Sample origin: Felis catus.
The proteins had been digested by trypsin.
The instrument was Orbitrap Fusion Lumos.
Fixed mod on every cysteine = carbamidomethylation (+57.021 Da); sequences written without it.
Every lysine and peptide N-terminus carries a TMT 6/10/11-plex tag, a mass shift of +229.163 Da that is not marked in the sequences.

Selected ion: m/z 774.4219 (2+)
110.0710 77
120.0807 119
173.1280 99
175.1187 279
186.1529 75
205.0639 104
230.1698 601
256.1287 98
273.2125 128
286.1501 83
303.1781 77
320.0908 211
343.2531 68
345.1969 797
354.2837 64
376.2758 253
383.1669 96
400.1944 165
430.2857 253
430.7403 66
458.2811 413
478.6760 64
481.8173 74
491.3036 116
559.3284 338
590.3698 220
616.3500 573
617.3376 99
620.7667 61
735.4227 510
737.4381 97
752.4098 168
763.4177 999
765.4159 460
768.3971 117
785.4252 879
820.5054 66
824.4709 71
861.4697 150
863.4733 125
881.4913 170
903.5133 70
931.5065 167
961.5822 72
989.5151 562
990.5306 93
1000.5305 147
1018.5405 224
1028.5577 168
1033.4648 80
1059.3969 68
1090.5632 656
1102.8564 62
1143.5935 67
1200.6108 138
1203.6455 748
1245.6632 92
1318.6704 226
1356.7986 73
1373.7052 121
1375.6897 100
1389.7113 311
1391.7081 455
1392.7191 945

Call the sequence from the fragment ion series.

The precursor ion at m/z 774.4219 carries charge 2+, so its neutral mass is 1546.829 Da.

Here is the y series, read from the C-terminus and starting from water plus a proton (19.018):
y1 175.1187: +156.1009 = R
y2 303.1781: +128.0594 = Q
y? 617.3376: +314.1595 = residues not identified by this step
y? 785.4252: +168.0876 = possibly A + P (order not shown)
y? 989.5151: +204.0899 = possibly F + G (order not shown)
y? 1090.5632: +101.0481 = T
y? 1203.6455: +113.0823 = L/I
From the last y ion to the intact peptide (MH+): 344.19 = D with the terminal +229.16

b series read N-terminus first; origin at a proton (1.007):
b1 345.1969: +344.1896 = D with the terminal +229.16
b2 458.2811: +113.0842 = L/I
b3 559.3284: +101.0473 = T
b4 616.3500: +57.0216 = G
b5 763.4177: +147.0677 = F
b7 931.5065: +168.0888 = possibly A + P (order not shown)
b8 1018.5405: +87.0340 = S
b10 1245.6632: +227.1227 = possibly A + R, or L/I + N, or Q + V (order not shown)
Spacing between the final b ion and MH+ minus water: 284.16 = possibly Q + R (order not shown)

What the steps support is DLTGF<gap 168.0888>S<gap 227.1227>QR; they leave the rest open. Read L as L or I.

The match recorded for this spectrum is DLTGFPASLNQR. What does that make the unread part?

168.0888 = PA (calculated 168.090)
227.1227 = LN (calculated 227.127)
The whole peptide comes to 1546.831 Da, against 1546.829 measured.

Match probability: 99%
Ion assignments:
F immonium	120.0807
y1	175.1187
cleaved tag	230.1698
int PAS	256.1287
y2-NH3	286.1501
y2	303.1781
b1	345.1969
y3-NH3	400.1944
a2	430.2857
b2	458.2811
b3	559.3284
b4	616.3500
y5	617.3376
a5	735.4227
b5	763.4177
precursor-H2O++	765.4159
y7-NH3	768.3971
y7	785.4252
a7	903.5133
b7	931.5065
y9	989.5151
b8-H2O	1000.5305
b8	1018.5405
y10	1090.5632
y11	1203.6455
b10	1245.6632